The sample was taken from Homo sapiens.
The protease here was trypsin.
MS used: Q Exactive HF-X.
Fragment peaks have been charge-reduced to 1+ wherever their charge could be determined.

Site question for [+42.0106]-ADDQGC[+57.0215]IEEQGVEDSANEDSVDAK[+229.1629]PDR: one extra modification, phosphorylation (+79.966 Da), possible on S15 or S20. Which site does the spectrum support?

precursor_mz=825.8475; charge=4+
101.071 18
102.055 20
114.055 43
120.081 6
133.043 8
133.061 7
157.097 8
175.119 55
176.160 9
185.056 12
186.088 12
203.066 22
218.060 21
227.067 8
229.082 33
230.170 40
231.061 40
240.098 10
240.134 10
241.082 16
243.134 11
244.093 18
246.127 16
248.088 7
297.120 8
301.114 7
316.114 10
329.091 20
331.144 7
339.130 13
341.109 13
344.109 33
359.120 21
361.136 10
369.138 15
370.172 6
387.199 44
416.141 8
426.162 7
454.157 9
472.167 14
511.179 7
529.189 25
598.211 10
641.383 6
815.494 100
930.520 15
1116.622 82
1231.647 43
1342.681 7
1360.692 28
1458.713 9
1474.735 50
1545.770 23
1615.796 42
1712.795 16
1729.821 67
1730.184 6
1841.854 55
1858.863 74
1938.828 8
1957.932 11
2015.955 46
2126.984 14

The fragment evidence, y8 at 1116.622, y9 at 1231.647 and y11 at 1474.735, agrees with S15 but not with S20. The modification lies on S15, hence [+42.0106]-ADDQGC[+57.0215]IEEQGVEDS[+79.9663]ANEDSVDAK[+229.1629]PDR.

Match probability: 0.99
Ions assigned: 101.071 (imm Q); 102.055 (imm E); 114.055 (b1); 133.043 (imm C(cam)); 157.097 (int. GV); 175.119 (y1); 185.056 (int. DS-H2O); 186.088 (int. QG); 203.066 (int. DS); 218.060 (int. GC[+57.0215]); 229.082 (b2); 230.170 (tag ion); 231.061 (int. DD); 243.134 (int. IE); 244.093 (int. DQ); 301.114 (int. DQG); 316.114 (a3); 331.144 (int. GC[+57.0215]I); 344.109 (b3); 359.120 (int. DDQ); 370.172 (y3-NH3); 387.199 (y3); 416.141 (int. DDQG); 454.157 (b4-H2O); 472.167 (b4); 511.179 (b5-H2O); 529.189 (b5); 641.383 (int. DAK[+229.1629]P); 815.494 (y5); 930.520 (y6); 1116.622 (y8); 1231.647 (y9); 1342.681 (y10-H2O); 1360.692 (y10); 1474.735 (y11); 1545.770 (y12); 1729.821 (y14-H3PO4); 1858.863 (y15-H3PO4); 1938.828 (y15-H2O); 1957.932 (y16-H3PO4)